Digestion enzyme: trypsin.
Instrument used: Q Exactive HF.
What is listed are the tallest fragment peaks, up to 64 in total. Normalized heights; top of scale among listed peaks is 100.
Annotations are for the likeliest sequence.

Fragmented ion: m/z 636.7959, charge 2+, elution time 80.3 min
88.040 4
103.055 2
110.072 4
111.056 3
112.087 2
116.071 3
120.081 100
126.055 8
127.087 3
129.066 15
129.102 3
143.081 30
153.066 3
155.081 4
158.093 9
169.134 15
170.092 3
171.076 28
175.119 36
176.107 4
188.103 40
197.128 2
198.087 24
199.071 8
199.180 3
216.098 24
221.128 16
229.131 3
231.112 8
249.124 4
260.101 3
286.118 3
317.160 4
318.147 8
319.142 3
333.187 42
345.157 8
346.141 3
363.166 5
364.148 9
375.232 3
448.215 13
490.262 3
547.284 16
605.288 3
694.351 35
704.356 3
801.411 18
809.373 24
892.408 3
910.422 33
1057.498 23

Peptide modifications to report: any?
No.

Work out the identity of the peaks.
imm(F) at 120.081; y3 at 333.187; a2 at 188.103; y1 at 175.119; y6 at 694.351; y8 at 910.422; b2-18 at 198.087; b2 at 216.098; y7 at 809.373; y9 at 1057.498; y5 at 547.284; int. TF-28 at 221.128; y4 at 448.215; y1-17 at 158.093; int. FTD at 364.148; b2-17 at 199.071; int. TF-18 at 231.112; b3-18 at 345.157; b3 at 363.166; imm(D) at 88.040; int. TF at 249.124; y8-18 at 892.408; b3-17 at 346.141; y2-17 at 229.131; imm(R-17) at 112.087

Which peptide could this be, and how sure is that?
  NTFTDFVDSAR (very strong, 99%)

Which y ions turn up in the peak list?
y1, y3, y4, y5, y6, y7, y8 and y9.

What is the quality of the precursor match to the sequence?
The m/z should be 636.7964 in theory, so the error is -0.8 ppm.